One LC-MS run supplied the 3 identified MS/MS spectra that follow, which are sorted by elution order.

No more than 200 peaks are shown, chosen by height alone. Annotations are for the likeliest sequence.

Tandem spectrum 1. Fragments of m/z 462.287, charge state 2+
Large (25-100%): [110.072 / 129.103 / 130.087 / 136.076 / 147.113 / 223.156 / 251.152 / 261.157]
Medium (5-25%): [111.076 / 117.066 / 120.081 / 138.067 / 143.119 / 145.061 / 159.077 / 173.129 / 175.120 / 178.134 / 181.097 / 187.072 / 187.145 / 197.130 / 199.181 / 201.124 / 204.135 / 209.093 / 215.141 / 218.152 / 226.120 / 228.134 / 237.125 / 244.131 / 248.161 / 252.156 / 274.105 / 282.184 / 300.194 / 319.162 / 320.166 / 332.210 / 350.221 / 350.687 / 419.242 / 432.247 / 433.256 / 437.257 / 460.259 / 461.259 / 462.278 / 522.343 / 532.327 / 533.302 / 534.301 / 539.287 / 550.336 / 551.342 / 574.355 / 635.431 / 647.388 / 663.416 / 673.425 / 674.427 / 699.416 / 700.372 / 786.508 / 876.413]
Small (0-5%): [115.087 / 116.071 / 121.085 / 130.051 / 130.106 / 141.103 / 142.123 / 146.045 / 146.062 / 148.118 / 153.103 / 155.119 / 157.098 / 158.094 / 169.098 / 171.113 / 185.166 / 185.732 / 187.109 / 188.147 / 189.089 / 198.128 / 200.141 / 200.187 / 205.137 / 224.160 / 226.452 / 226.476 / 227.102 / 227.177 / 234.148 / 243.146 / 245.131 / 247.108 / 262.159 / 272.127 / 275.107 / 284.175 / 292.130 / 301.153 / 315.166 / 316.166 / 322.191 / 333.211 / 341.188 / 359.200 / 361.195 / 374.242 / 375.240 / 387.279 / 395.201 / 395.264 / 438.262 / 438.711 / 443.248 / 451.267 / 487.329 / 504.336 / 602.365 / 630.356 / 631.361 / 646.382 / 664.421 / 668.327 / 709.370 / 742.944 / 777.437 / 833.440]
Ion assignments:
y1	147.113
y2	261.157
y3	374.242
y4	487.329
y5	574.355
y6	673.425
y7	786.508
b2	251.152
b3	350.221
b4	437.257
b5	550.336
b6	663.416
b6++	332.210
y1-H2O	129.103
y1-NH3	130.087
y2-H2O	243.146
y2-NH3	244.131
b4-H2O	419.242
b5-H2O	532.327
a2	223.156
a5	522.343
a6	635.431
int. VS-H2O	169.098
int. SL-CO	173.129
int. VS	187.109
int. LI-CO	199.181
int. IN-CO	200.141
int. SL	201.124
int. LI	227.177
int. IN	228.134
int. LVS-H2O	282.184
int. LVS	300.194
imm(H)	110.072
imm(H) isotope	111.076
y1-H2O isotope	130.106
y1 isotope	148.118
int. LI-CO isotope	200.187
a2 isotope	224.160
y2-NH3 isotope	245.131
b2 isotope	252.156
y2 isotope	262.159
b4 isotope	438.262
b5 isotope	551.342
b6 isotope	664.421
y6 isotope	674.427
Putative peptide: HLVSLINK - almost certain
Intensity explained: 53% | Order taken from the database: none

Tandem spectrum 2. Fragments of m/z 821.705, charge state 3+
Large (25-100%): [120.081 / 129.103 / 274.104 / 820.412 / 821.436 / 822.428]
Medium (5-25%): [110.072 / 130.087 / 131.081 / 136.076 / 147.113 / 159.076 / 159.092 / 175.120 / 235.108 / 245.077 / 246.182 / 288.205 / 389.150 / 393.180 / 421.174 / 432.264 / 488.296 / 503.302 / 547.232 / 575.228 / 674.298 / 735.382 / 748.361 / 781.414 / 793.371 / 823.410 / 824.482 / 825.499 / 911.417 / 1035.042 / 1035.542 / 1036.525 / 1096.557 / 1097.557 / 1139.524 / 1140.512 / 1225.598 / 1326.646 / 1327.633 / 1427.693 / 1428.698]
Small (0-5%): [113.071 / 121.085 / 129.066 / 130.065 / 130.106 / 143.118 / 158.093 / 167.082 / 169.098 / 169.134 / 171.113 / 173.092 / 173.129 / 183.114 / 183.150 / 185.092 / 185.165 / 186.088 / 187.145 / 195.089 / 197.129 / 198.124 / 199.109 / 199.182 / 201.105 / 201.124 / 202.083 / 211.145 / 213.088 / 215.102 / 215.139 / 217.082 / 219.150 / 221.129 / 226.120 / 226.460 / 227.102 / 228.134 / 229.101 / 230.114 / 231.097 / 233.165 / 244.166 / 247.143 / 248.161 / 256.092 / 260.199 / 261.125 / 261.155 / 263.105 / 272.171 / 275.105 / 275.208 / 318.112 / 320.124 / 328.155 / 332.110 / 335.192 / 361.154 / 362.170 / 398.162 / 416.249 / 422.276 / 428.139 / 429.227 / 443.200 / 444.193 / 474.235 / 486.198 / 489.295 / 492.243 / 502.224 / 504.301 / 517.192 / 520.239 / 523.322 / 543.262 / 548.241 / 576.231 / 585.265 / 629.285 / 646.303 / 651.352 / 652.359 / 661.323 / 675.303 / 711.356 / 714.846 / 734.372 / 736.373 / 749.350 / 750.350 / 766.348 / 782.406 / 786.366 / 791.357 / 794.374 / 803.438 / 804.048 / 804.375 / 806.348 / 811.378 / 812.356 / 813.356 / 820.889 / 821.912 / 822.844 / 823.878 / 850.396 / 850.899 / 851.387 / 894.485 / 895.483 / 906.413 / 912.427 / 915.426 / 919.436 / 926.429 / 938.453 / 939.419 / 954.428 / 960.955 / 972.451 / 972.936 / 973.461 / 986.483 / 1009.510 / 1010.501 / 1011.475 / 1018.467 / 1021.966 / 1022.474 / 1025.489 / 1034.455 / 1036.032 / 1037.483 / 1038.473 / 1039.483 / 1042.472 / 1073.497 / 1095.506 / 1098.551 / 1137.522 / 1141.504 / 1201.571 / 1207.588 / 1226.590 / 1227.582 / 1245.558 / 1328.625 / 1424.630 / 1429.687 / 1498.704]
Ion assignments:
y1	147.113
y2	275.208
y3	422.276
y4	523.322
y5	652.359
y6	781.414
y7	894.485
y8	1009.510
y9	1096.557
y10	1225.598
y11	1326.646
y12	1427.693
y13	1498.704
y15++	850.396
y17++	972.451
y18++	1021.966
y19++	1095.506
b2	159.076
b3	274.104
b4	421.174
b5	520.239
y1-H2O	129.103
y1-NH3	130.087
y10-H2O	1207.588
y16-NH3++	906.413
b3-H2O	256.092
b5-H2O	502.224
a2	131.081
a4	393.180
a5	492.243
int. GDF	320.124
int. DES	332.110
int. DFV	362.170
imm(F)	120.081
imm(F) isotope	121.085
y1-H2O isotope	130.106
b3 isotope	275.105
y15++ isotope	850.899
y7 isotope	895.483
y18++ isotope	1022.474
y9 isotope	1097.557
y9 2nd isotope	1098.551
y12 isotope	1428.698
Putative peptide: TGDFVDESNATTESDIEETFKK - almost certain
Intensity explained: 26% | Order taken from the database: T1-G2, D6-E7, S8-N9

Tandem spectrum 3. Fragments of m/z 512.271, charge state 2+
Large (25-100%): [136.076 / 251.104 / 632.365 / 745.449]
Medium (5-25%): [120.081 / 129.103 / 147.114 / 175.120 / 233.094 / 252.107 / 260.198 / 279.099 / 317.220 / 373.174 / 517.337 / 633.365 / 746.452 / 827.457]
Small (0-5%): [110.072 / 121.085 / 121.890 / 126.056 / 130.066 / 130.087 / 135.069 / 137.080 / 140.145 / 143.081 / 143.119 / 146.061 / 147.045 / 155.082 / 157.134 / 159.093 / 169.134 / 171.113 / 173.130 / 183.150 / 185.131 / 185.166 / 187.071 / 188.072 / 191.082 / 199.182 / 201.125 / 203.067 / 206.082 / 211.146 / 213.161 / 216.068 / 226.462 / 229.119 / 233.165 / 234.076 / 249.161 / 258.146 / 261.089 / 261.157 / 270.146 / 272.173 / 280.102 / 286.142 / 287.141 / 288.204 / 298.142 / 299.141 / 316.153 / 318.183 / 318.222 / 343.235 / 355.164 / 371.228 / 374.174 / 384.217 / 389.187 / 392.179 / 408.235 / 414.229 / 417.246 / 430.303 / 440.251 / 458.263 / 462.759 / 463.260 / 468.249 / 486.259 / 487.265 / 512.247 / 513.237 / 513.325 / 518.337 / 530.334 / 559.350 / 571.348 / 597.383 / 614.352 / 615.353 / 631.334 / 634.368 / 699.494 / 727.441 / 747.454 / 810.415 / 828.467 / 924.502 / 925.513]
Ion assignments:
y1	147.114
y2	260.198
y3	317.220
y4	430.303
y5	517.337
y6	632.365
y7	745.449
b2	279.099
b3	392.179
y1-H2O	129.103
y1-NH3	130.087
y6-H2O	614.352
y7-H2O	727.441
b2-H2O	261.089
a2	251.104
int. IG-CO	143.119
int. IG	171.113
int. SI-CO	173.130
int. SI	201.125
int. DS	203.067
int. LD	229.119
int. SIG	258.146
int. LDS-H2O	298.142
int. LDS	316.153
int. SIGL	371.228
int. DSIG	373.174
imm(Y)	136.076
imm(Y) isotope	137.080
a2 isotope	252.107
b2 isotope	280.102
y3 isotope	318.222
int. DSIG isotope	374.174
y5 isotope	518.337
y6 isotope	633.365
y6 2nd isotope	634.368
y7 isotope	746.452
y7 2nd isotope	747.454
Putative peptide: DYLDSIGLK - almost certain
Intensity explained: 72% | Order taken from the database: D1-Y2

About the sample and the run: The protease here was trypsin. The method of fragmentation was HCD.